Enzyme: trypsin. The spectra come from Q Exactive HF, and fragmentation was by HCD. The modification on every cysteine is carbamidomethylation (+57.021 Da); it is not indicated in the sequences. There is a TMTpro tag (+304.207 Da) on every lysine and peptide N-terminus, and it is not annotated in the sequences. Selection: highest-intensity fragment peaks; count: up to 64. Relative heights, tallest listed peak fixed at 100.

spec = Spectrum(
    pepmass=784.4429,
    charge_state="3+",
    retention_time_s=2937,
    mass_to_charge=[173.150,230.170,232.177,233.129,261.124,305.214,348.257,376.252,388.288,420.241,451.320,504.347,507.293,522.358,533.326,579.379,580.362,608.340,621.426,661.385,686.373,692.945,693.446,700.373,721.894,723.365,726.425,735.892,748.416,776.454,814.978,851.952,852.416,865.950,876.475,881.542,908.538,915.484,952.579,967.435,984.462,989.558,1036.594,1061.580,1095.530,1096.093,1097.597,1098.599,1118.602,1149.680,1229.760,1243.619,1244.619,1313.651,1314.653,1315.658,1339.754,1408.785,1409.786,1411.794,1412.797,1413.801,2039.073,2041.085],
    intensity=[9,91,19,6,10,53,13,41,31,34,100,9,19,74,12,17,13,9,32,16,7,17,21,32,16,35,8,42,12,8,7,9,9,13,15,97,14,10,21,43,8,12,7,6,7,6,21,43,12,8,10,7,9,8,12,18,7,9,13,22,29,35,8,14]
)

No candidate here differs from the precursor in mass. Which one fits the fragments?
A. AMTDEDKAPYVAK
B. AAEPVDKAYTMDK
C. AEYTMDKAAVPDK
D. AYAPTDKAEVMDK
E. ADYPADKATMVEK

A
The b and y ion matches total 17 for A, 2 for B, 2 for C, 2 for D and 3 for E.

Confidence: secure
Peaks accounted for:
233.129 → int PY-CO
261.124 → int PY
305.214 → tag ion
348.257 → a1
376.252 → b1
451.320 → y1
504.347 → y2-H2O
507.293 → b2
522.358 → y2
608.340 → b3
621.426 → y3
692.945 → y7++
693.446 → y7++ 13C
700.373 → b7++
723.365 → b4
735.892 → b8++
748.416 → int EDKA
814.978 → y9++
852.416 → b5
865.950 → b10++
881.542 → y5
915.484 → b11++
952.579 → y6
967.435 → b6